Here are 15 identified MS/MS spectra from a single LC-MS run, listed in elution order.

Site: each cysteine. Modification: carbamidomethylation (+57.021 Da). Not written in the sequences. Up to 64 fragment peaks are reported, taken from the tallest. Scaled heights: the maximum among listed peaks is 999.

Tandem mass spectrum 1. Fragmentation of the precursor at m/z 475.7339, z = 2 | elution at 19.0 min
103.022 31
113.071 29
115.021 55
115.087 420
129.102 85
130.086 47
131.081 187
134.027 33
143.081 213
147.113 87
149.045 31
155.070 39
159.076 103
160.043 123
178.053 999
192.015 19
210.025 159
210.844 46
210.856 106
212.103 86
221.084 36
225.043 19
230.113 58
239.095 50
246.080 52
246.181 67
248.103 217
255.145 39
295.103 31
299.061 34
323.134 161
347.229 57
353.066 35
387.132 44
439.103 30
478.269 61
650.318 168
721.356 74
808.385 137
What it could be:
#1 AASAGDMTVK (0.99)
Mods: none
Observed mass: 949.453 Da
Peak assignments: 115.087 a2; 129.102 y1-H2O; 130.086 y1-NH3; 143.081 b2; 147.113 y1; 212.103 b3-H2O; 230.113 b3; 246.181 y2; 347.229 y3; 478.269 y4; 650.318 y6; 721.356 y7; 808.385 y8

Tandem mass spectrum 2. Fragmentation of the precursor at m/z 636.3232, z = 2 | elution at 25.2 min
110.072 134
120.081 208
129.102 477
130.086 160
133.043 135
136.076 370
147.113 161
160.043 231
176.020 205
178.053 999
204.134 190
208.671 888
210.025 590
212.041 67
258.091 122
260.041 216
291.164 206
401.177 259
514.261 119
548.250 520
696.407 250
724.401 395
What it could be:
#1 REDIPIPCSGK (0.99)
Mods: only the fixed ones
Observed mass: 1270.632 Da
Peak assignments: 129.102 y1-H2O; 130.086 y1-NH3; 133.043 imm C(cam); 147.113 y1; 204.134 y2; 291.164 y3; 401.177 b3; 514.261 b4; 548.250 y5; 696.407 a6; 724.401 b6

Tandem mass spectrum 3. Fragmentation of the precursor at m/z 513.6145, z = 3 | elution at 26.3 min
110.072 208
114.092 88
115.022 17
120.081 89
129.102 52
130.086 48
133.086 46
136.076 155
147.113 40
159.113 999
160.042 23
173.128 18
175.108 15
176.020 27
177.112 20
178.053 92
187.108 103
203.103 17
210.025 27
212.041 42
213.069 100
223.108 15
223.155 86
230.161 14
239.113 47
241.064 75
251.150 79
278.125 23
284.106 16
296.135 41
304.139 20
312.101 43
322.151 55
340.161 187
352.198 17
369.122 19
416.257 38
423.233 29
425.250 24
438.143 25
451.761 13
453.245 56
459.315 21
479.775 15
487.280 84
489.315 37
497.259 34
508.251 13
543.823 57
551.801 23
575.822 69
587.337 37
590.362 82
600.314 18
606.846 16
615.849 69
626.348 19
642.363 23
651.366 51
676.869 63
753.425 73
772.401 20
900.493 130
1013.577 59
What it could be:
#1 SVTTHIFYTSRVK (0.99)
Mods: none
Observed mass: 1537.822 Da
Peak assignments: 110.072 imm H; 120.081 imm F; 129.102 y1-H2O; 130.086 y1-NH3; 136.076 imm Y; 147.113 y1; 159.113 a2; 175.108 int(TT-CO); 187.108 b2; 203.103 int(TT); 223.155 int(HI-CO); 239.113 int(TH); 251.150 int(HI); 322.151 int(TTH-H2O); 340.161 int(TTH); 352.198 int(THI); 453.245 int(TTHI); 489.315 y4; 508.251 b5-H2O; 575.822 y9++; 590.362 y5; 626.348 y10++; 676.869 y11++; 753.425 y6; 900.493 y7; 1013.577 y8

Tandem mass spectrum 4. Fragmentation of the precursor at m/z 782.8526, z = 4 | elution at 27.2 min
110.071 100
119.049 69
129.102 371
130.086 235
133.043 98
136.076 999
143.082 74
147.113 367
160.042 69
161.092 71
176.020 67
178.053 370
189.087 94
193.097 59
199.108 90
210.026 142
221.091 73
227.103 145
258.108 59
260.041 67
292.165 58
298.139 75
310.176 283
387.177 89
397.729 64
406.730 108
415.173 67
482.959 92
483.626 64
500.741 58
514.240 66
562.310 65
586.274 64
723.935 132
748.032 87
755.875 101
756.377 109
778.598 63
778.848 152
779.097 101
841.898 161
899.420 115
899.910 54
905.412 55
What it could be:
#1 YGGHVRGLCGNCDGDASNDLTDRAGTVYK (0.90)
Mods: only the fixed ones
Observed mass: 3127.381 Da
Peak assignments: 110.071 imm H; 129.102 y1-H2O; 130.086 y1-NH3; 133.043 imm C(cam); 136.076 imm Y; 147.113 y1; 193.097 a2; 221.091 b2; 292.165 y2-H2O; 310.176 y2; 387.177 a4; 397.729 y7++; 415.173 b4; 500.741 b9++; 514.240 b5; 562.310 y10++; 586.274 b11++; 755.875 y14++; 756.377 y14++ M+1; 778.598 parent-NH3++++; 778.848 parent-NH3++++ M+1; 779.097 parent-NH3++++ M+2; 841.898 y16++; 899.420 y17++; 905.412 y25+++

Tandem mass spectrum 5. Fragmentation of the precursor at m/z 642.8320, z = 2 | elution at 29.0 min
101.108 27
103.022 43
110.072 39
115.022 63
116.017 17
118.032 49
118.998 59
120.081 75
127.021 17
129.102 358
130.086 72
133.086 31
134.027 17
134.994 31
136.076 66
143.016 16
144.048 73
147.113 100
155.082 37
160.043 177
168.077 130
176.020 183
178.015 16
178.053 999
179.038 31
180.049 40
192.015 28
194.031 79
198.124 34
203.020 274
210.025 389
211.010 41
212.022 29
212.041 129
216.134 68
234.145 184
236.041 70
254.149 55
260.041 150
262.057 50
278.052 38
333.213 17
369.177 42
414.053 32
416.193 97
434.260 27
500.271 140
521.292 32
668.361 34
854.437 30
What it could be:
#1 KSNTWFSTVSK (0.90)
Mods: none
Observed mass: 1283.649 Da
Peak assignments: 101.108 a1; 120.081 imm F; 129.102 y1-H2O; 130.086 y1-NH3; 147.113 y1; 198.124 b2-H2O; 216.134 b2; 234.145 y2; 333.213 y3; 434.260 y4; 521.292 y5; 668.361 y6; 854.437 y7

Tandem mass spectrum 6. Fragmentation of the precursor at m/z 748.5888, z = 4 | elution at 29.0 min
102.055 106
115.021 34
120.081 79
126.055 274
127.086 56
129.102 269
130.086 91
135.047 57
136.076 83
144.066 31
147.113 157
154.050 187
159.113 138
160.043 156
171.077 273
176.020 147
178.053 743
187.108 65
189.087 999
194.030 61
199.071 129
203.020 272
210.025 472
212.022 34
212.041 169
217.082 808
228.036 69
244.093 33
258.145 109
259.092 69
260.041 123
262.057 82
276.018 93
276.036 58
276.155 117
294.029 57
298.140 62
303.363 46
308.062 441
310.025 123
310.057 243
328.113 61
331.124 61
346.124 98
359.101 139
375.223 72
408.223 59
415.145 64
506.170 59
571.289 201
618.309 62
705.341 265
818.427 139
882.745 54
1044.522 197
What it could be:
#1 SEESVEEIERCKDSDGPPEISNEVEK (0.90)
Mods: only the fixed ones
Observed mass: 2990.326 Da
Peak assignments: 102.055 imm E; 129.102 y1-H2O; 130.086 y1-NH3; 147.113 y1; 189.087 a2; 199.071 b2-H2O; 217.082 b2; 258.145 y2-H2O; 276.155 y2; 328.113 b3-H2O; 331.124 int(SNE); 346.124 b3; 375.223 y3; 415.145 b4-H2O; 571.289 y10++; 618.309 y5; 705.341 y6; 818.427 y7; 882.745 y23+++; 1044.522 y9

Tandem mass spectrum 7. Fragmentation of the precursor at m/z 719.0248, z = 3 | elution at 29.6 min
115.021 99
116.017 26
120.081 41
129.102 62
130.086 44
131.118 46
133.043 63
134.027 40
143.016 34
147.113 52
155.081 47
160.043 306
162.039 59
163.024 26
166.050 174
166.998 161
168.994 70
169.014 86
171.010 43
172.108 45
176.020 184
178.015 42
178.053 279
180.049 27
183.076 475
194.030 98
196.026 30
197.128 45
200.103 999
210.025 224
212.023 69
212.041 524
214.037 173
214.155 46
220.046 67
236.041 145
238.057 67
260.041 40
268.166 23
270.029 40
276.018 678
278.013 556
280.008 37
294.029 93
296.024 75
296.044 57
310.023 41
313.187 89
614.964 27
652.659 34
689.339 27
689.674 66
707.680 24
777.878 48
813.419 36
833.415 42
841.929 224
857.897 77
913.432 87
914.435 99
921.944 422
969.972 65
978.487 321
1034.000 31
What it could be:
#1 AQICGGAWRNNVYRTNFK (0.90)
Mods: only the fixed ones
Observed mass: 2154.053 Da
Peak assignments: 120.081 imm F; 129.102 y1-H2O; 130.086 y1-NH3; 133.043 imm C(cam); 147.113 y1; 172.108 a2; 183.076 b2-NH3; 200.103 b2; 313.187 b3; 614.964 y15+++; 652.659 y16+++; 813.419 y13++; 833.415 y14-NH3++; 841.929 y14++; 913.432 y15-NH3++; 921.944 y15++; 969.972 y16-NH3++; 978.487 y16++; 1034.000 y17-NH3++

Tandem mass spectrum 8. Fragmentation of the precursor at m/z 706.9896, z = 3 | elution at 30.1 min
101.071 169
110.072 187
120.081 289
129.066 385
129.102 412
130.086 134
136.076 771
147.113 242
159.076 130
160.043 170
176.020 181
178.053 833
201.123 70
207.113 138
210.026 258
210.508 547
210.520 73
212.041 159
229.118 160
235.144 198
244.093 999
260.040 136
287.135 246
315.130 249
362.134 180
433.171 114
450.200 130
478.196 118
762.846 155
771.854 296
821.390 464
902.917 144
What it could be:
#1 AGDAYVEYTTHYRLCGDK (0.90)
Mods: only the fixed ones
Observed mass: 2117.947 Da
Peak assignments: 101.071 a2; 110.072 imm H; 129.066 b2; 129.102 y1-H2O; 130.086 y1-NH3; 136.076 imm Y; 147.113 y1; 201.123 int(VE-CO); 229.118 int(VE); 244.093 b3; 287.135 a4; 315.130 b4; 450.200 a5; 478.196 b5; 762.846 y12-H2O++; 771.854 y12++; 821.390 y13++; 902.917 y14++

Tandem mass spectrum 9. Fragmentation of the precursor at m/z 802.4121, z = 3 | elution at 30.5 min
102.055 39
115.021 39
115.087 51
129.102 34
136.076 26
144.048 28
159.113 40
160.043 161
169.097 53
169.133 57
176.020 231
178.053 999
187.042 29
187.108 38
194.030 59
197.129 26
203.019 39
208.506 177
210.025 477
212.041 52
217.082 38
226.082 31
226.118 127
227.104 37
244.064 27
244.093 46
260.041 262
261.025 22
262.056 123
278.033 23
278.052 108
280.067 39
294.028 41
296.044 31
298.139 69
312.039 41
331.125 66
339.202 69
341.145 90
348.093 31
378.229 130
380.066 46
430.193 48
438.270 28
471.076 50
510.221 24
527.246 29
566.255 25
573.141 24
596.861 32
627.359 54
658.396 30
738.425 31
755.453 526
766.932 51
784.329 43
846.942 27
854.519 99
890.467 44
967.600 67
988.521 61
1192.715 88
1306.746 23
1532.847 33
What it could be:
#1 VSENPVSCPENPQLVPGALNRK (0.99)
Mods: only the fixed ones
Observed mass: 2404.214 Da
Peak assignments: 102.055 imm E; 129.102 y1-H2O; 159.113 a2; 169.097 b2-H2O; 187.108 b2; 226.118 int(PGA); 298.139 b3-H2O; 331.125 int(SEN); 339.202 int(PQL); 341.145 int(ENP); 378.229 y7++; 430.193 b4; 438.270 int(PQLV); 510.221 b5-NH3; 527.246 b5; 566.255 int(PENPQ); 596.861 y11++; 658.396 y6; 738.425 y7-NH3; 755.453 y7; 766.932 y14++; 846.942 y15++; 854.519 y8; 890.467 y16++; 967.600 y9; 988.521 y18++; 1192.715 y11; 1306.746 y12; 1532.847 y14

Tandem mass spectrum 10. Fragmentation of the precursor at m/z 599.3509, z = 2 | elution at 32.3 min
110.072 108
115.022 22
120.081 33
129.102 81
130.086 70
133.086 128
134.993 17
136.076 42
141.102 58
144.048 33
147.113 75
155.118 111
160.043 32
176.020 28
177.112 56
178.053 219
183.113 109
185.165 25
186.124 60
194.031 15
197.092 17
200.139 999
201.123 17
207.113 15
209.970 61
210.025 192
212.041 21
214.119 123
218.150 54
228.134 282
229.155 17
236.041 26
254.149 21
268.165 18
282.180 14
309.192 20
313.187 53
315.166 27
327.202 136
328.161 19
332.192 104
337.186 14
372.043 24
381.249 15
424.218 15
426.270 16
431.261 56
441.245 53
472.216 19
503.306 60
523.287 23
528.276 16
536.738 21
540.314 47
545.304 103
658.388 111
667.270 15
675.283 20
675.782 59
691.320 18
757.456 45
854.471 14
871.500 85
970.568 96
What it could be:
#1 NIVNVINVNAK (0.99)
Mods: none
Observed mass: 1196.687 Da
Peak assignments: 129.102 y1-H2O; 130.086 y1-NH3; 147.113 y1; 186.124 int(VN-CO); 200.139 a2; 201.123 y2-NH3; 214.119 int(VN); 218.150 y2; 228.134 b2; 309.192 b3-H2O; 313.187 int(VNV); 315.166 y3-NH3; 327.202 b3; 328.161 int(NVN); 332.192 y3; 424.218 b4-NH3; 426.270 int(IVNV); 431.261 y4; 441.245 b4; 523.287 b5-NH3; 528.276 y5-NH3; 540.314 b5; 545.304 y5; 658.388 y6; 757.456 y7; 854.471 y8-NH3; 871.500 y8; 970.568 y9

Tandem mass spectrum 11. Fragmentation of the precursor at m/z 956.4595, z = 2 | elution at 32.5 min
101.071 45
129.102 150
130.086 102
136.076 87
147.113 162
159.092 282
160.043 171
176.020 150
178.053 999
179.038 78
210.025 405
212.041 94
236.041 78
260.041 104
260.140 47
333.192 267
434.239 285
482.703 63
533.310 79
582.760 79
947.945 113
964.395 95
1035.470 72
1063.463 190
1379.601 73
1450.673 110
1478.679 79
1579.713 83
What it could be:
#1 CERSSGTWVTSQVTWK (0.90)
Mods: only the fixed ones
Observed mass: 1910.904 Da
Peak assignments: 101.071 imm Q; 129.102 y1-H2O; 130.086 y1-NH3; 147.113 y1; 159.092 imm W; 333.192 y2; 434.239 y3; 482.703 b8++; 533.310 y4; 582.760 b10++; 947.945 parent-NH3++; 964.395 b8; 1035.470 a9; 1063.463 b9; 1379.601 b12; 1450.673 a13; 1478.679 b13; 1579.713 b14

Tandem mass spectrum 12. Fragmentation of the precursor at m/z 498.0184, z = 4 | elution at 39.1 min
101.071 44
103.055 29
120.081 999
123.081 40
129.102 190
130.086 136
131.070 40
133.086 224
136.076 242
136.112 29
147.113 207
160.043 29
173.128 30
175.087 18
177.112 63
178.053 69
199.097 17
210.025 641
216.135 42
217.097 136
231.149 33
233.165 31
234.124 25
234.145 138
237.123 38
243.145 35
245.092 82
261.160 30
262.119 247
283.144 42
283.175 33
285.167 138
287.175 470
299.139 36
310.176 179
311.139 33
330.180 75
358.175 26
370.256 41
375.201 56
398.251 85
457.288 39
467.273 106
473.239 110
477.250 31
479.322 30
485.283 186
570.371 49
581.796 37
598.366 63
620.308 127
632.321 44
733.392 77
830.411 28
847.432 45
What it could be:
#1 RQLSLQTYIRDFAYSK (0.99)
Mods: none
Observed mass: 1988.044 Da
Peak assignments: 101.071 imm Q; 120.081 imm F; 129.102 y1-H2O; 130.086 y1-NH3; 136.076 imm Y; 147.113 y1; 216.135 y2-H2O; 234.145 y2; 243.145 b4++; 285.167 b2; 370.256 a3; 398.251 b3; 457.288 a4; 467.273 b4-H2O; 485.283 b4; 570.371 a5; 581.796 y9++; 598.366 b5; 632.321 y10++
Probably mixed in: FNIFYYK [z=2] - 262.119 b2; 310.176 y2; 375.201 b3; 473.239 y3; 620.308 y4; 733.392 y5; 847.432 y6

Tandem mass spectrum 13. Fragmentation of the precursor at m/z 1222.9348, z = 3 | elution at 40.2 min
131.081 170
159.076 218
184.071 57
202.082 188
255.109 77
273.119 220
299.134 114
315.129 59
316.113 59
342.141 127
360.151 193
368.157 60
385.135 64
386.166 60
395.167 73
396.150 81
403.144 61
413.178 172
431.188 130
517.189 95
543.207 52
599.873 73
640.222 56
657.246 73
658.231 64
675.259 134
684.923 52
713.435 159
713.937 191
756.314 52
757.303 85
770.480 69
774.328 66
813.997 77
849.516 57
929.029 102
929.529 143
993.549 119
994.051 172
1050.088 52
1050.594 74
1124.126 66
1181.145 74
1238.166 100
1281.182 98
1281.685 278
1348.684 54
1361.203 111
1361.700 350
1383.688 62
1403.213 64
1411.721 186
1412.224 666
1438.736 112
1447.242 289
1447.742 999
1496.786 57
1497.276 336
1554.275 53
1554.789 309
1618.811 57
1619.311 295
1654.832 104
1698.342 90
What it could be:
#1 SANSAEDVATCSNNFIECASIGGLGLQTNRIRIK (0.90)
Mods: only the fixed ones
Observed mass: 3665.783 Da
Peak assignments: 131.081 a2; 159.076 b2; 255.109 b3-H2O; 273.119 b3; 316.113 int(AED); 342.141 b4-H2O; 360.151 b4; 403.144 int(SAED); 413.178 b5-H2O; 431.188 b5; 543.207 b6-NH3; 599.873 y10++; 657.246 b7-H2O; 658.231 b7-NH3; 675.259 b7; 684.923 y12++; 713.435 y13++; 713.937 y13++ M+1; 756.314 b8-H2O; 757.303 b8-NH3; 774.328 b8; 929.029 y17++; 929.529 y17++ M+1; 993.549 y18++; 994.051 y18++ M+1; 1050.088 y19++; 1050.594 y19++ M+1; 1281.182 y23++; 1281.685 y23++ M+1; 1361.203 y24++; 1361.700 y24++ M+1; 1403.213 y25-NH3++; 1411.721 y25++; 1438.736 y26-NH3++; 1447.242 y26++; 1496.786 y27++; 1554.275 y28++; 1618.811 y29++

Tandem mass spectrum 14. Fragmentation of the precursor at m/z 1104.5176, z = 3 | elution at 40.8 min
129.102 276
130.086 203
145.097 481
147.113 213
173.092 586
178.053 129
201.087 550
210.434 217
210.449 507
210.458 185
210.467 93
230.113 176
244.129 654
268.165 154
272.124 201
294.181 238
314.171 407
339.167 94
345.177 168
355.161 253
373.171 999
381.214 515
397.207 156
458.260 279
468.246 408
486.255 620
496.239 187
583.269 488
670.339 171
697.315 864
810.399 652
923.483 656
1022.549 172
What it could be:
#1 TAAELPSPGSTSQSLSGVDDCTQVLLNSDSFK (0.90)
Mods: only the fixed ones
Observed mass: 3310.531 Da
Peak assignments: 129.102 y1-H2O; 130.086 y1-NH3; 145.097 a2; 147.113 y1; 173.092 b2; 201.087 int(AE); 230.113 int(TQ); 244.129 b3; 272.124 int(AAE); 294.181 y2; 314.171 int(AEL); 339.167 int(PSPG); 345.177 a4; 355.161 b4-H2O; 373.171 b4; 381.214 y3; 458.260 a5; 468.246 b5-H2O; 486.255 b5; 496.239 y4; 583.269 y5; 670.339 b7; 697.315 y6; 810.399 y7; 923.483 y8; 1022.549 y9

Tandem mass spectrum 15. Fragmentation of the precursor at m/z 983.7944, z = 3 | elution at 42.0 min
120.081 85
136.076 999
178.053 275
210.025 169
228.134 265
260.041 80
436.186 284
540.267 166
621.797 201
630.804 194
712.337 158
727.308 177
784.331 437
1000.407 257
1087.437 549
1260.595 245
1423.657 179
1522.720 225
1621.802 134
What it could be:
#1 SGAYFNRVTTYYVVQLSSEGGSFCEK (0.90)
Mods: only the fixed ones
Observed mass: 2948.361 Da
Peak assignments: 120.081 imm F; 136.076 imm Y; 228.134 int(VQ); 436.186 y3; 540.267 b10-H2O++; 621.797 b11-H2O++; 630.804 b11++; 712.337 b12++; 727.308 y6; 784.331 y7; 1000.407 y9; 1087.437 y10; 1260.595 b11; 1423.657 b12; 1522.720 b13; 1621.802 b14

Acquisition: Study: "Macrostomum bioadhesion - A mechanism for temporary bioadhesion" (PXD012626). The analysed material came from Macrostomum lignano. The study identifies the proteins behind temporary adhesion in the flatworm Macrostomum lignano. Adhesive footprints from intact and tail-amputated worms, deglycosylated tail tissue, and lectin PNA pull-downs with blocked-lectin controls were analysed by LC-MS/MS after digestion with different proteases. Sample details: strain: DV1; material: adhesive footprints. Digestion protease: trypsin. Run on Q Exactive, fragmented with HCD.